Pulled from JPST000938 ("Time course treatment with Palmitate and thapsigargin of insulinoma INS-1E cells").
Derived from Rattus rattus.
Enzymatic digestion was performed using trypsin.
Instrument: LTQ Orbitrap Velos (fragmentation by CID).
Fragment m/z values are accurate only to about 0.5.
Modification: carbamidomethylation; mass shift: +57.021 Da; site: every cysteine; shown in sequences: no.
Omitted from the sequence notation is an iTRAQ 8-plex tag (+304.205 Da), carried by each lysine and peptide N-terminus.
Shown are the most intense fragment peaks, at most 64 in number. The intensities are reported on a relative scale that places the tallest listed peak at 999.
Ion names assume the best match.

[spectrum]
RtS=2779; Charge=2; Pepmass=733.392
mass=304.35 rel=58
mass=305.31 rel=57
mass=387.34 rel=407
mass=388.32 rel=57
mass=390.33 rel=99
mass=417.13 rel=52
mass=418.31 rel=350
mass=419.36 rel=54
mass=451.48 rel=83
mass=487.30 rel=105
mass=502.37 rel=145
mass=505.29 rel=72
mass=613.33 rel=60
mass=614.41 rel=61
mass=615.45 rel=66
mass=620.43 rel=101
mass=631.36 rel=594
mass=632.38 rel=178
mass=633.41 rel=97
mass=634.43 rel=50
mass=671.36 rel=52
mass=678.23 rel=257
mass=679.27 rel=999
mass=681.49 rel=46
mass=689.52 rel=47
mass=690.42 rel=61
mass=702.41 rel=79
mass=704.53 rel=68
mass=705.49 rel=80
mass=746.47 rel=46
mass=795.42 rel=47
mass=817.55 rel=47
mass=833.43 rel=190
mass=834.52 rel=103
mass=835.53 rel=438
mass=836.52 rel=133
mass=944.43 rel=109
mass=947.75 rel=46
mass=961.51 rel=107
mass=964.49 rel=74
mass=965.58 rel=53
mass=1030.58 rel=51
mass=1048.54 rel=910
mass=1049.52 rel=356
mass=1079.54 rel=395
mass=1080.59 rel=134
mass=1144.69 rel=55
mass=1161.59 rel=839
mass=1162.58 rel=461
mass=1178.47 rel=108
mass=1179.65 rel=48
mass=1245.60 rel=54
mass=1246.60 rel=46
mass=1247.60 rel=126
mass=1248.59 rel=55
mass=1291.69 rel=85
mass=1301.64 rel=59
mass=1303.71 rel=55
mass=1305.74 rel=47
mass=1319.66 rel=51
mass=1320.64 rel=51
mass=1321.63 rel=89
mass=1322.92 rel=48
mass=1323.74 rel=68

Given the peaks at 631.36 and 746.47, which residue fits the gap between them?
Gap of 115.11 observed, consistent with residue mass 115.03 for aspartate (D).

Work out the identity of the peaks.
387.34 [y3 +VIR], 502.37 [y4 +D], 631.36 [y5 +E], 746.47 [y6 +D], 833.43 [y7 +S], 961.51 [y8 +Q], 1048.54 [y9 +S], 418.31 [b1 +L], 505.29 [b2 +S], 633.41 [b3 +Q], 835.53 [b5 +SD], 964.49 [b6 +E], 1079.54 [b7 +D], 1178.47 [b8 +V], 1291.69 [b9 +I], 613.33 [y5-H2O], 614.41 [y5-NH3], 944.43 [y8-NH3], 1030.58 [y9-H2O], 487.30 [b2-H2O], 615.45 [b3-H2O], 702.41 [b4-H2O], 817.55 [b5-H2O], 1161.59 [b8-NH3], 390.33 [a1], 388.32 [y3 M+1], 419.36 [b1 M+1], 632.38 [y5 M+1], 634.43 [b3 M+1], 834.52 [y7 M+1], 836.52 [b5 M+1], 965.58 [b6 M+1], 1049.52 [y9 M+1], 1080.59 [b7 M+1], 1162.58 [b8-NH3 M+1], 1179.65 [b8 M+1]

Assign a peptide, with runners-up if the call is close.
1) LSQSDEDVIR | secure, 99%

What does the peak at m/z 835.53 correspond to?
At m/z 835.53 the ion is b5, which denotes the first 5 residues (LSQSD), charge 1+.

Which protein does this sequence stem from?
WD repeat-containing protein 26 (Wdr26, A0A8L2Q1C0, Rattus norvegicus), residues 185 to 194.